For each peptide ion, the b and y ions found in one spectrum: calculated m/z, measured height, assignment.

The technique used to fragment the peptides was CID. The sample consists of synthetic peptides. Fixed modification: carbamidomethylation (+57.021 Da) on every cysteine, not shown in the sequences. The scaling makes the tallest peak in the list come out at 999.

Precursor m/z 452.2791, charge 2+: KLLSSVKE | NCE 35
148.060 224 y1+
242.186 134 b2+
276.155 298 y2+
314.705 30 b6++
355.270 164 b3+
375.224 60 y3+
378.753 60 b7++
388.232 283 y7++
442.302 194 b4+
462.256 75 y4+
529.334 45 b5+
549.288 432 y5+
628.403 879 b6+
662.372 999 y6+
756.498 492 b7+
775.456 895 y7+

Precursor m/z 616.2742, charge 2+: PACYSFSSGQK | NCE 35
275.171 10 y2+
329.128 370 b3+
332.193 70 y3+
419.225 150 y4+
452.214 10 y8++
492.191 170 b4+
506.257 250 y5+
532.229 310 y9++
567.748 70 y10++
579.223 110 b5+
653.325 330 y6+
726.292 50 b6+
740.357 859 y7+
813.324 60 b7+
900.356 20 b8+
903.421 879 y8+
957.377 10 b9+
1063.451 999 y9+
1085.436 60 b10+
1134.488 290 y10+

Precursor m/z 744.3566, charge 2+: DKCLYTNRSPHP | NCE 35
517.244 10 b4+
593.315 20 y5+
618.296 20 b10++
622.796 50 y10++
680.307 20 b5+
686.825 999 b11++
707.358 30 y6+
808.406 30 y7+
971.469 30 y8+
1051.499 20 b8+
1084.553 20 y9+
1138.531 20 b9+

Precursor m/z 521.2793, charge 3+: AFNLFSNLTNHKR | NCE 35
219.113 70 b2+
333.156 50 b3+
441.749 10 y7++
446.240 50 b4+
485.265 100 y8++
558.799 360 y9++
593.308 10 b5+
615.341 210 y10++
672.363 999 y11++
745.897 20 y12++

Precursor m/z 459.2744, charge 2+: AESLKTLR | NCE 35
175.119 40 y1+
201.087 130 b2+
259.176 40 y4++
288.119 140 b3+
315.676 20 b6++
359.235 999 y6++
389.251 300 y3+
401.203 30 b4+
423.756 130 y7++
517.346 350 y4+
529.298 10 b5+
630.430 150 y5+
717.462 330 y6+
743.430 20 b7+

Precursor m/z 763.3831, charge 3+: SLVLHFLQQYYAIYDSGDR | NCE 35
290.146 20 y2+
347.167 80 y3+
413.276 20 b4+
434.199 160 y4+
469.777 10 b8++
530.241 30 y9++
533.806 90 b9++
549.226 360 y5+
550.335 100 b5+
611.772 20 y10++
615.338 210 b10++
675.802 60 y11++
697.403 539 b6+
712.290 769 y6+
732.388 999 b12++
739.831 20 y12++
788.930 599 b13++
810.487 30 b7+
825.374 330 y7+
870.461 360 b14++
896.411 480 y8+
927.975 150 b15++
938.546 40 b8+
971.491 270 b16++
1000.002 20 b17++
1044.513 20 y17++
1057.515 30 b18++
1059.474 110 y9+
1066.604 50 b9+
1222.537 20 y10+
1229.668 60 b10+
1392.731 20 b11+
1463.768 30 b12+

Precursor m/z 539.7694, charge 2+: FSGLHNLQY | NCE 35
182.081 240 y1+
235.108 50 b2+
292.129 110 b3+
310.140 80 y2+
328.661 10 b6++
385.203 40 b7++
394.208 240 y6++
405.213 20 b4+
422.719 20 y7++
423.224 30 y3+
449.233 999 b8++
466.235 10 y8++
656.315 50 b6+
674.326 30 y5+
769.399 240 b7+
844.431 80 y7+
897.458 649 b8+
931.463 20 y8+

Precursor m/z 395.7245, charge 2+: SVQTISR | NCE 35
175.119 40 y1+
187.108 330 b2+
262.151 160 y2+
302.674 719 y5++
315.166 170 b3+
352.208 10 y6++
375.235 90 y3+
416.214 50 b4+
476.283 370 y4+
529.298 60 b5+
604.341 999 y5+
616.330 20 b6+

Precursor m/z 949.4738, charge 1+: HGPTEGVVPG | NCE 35
522.231 30 b5+
579.252 20 b6+
678.321 160 b7+
755.393 20 y8+
777.389 999 b8+
812.415 20 y9+
874.442 20 b9+

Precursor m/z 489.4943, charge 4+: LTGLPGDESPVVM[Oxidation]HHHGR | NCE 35
215.139 70 b2+
272.160 30 b3+
362.519 170 y9+++
385.245 80 b4+
434.544 10 y11+++
445.214 30 y7++
472.886 20 y12+++
482.297 20 b5+
524.244 999 y14+++
543.275 160 y9++
561.939 20 y15+++
580.946 180 y16+++
586.791 70 y10++
614.629 60 y17+++
651.312 20 y11++
654.346 20 b7+
737.336 10 y13++
783.388 20 b8+
785.863 70 y14++
870.420 10 b9+

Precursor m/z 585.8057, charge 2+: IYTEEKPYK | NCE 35
268.166 74 y4++
277.155 185 b2+
310.176 37 y2+
332.687 37 y5++
378.202 148 b3+
407.229 370 y3+
447.732 555 y7++
507.245 185 b4+
512.753 222 b8++
529.264 592 y8++
535.324 555 y4+
636.288 111 b5+
664.366 370 y5+
764.383 185 b6+
793.409 407 y6+
894.457 999 y7+
1024.499 370 b8+
1057.520 74 y8+

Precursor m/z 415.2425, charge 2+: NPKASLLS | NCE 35
212.103 12 b2+
219.134 112 y2+
306.179 25 b6++
332.218 37 y3+
340.198 87 b3+
358.221 162 y7++
362.721 999 b7++
498.267 25 b5+
611.351 437 b6+
618.382 37 y6+
715.435 25 y7+
724.435 699 b7+